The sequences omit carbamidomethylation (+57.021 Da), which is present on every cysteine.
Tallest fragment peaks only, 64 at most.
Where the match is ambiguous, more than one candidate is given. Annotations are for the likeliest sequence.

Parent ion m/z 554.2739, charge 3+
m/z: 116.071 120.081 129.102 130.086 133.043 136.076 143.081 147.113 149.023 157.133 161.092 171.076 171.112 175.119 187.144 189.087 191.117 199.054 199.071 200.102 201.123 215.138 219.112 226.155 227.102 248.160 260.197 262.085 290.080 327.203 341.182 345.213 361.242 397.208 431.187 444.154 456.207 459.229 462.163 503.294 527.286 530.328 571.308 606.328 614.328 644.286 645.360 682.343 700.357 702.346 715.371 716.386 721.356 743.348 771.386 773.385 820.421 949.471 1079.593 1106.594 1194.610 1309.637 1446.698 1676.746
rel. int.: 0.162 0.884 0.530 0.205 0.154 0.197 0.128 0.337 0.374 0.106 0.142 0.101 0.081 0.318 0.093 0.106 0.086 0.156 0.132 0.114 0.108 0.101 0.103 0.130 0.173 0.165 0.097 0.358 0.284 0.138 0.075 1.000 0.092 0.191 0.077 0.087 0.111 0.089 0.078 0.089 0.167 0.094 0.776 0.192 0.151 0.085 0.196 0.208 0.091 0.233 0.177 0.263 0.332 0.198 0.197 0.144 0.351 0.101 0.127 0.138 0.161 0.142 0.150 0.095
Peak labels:
147.113 → y1
248.160 → y2
345.213 → y3
571.308 → y5
700.357 → y6
771.386 → y7
459.229 → y12+++
189.087 → b2
644.286 → b6
129.102 → y1-H2O
130.086 → y1-NH3
116.071 → y2-NH3++
327.203 → y3-H2O
682.343 → y6-H2O
171.076 → b2-H2O
397.208 → b4-NH3
161.092 → a2
341.182 → internal PKD
456.207 → internal PKDD
702.346 → internal PKDDVF
120.081 → imm(F)
Peptide: STPKDDVFAEPEPTK
Probability correct: 99%
Competing matches: none in contention
Precursor error: +0.4 ppm | Intensity explained: 46% | Backbone bonds with an ion: 9 of 14 | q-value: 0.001 | Organism: Schistosoma mansoni | Measured neutral mass: 1659.800 Da | Stretches of unproven order: S1-T2, K4-D6, V7-F8, P11-E12

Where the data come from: Species sampled: Schistosoma mansoni. Sample details: material: male head; time: adult, 45 days after mouse infection; sex: male. Digestion enzyme: trypsin.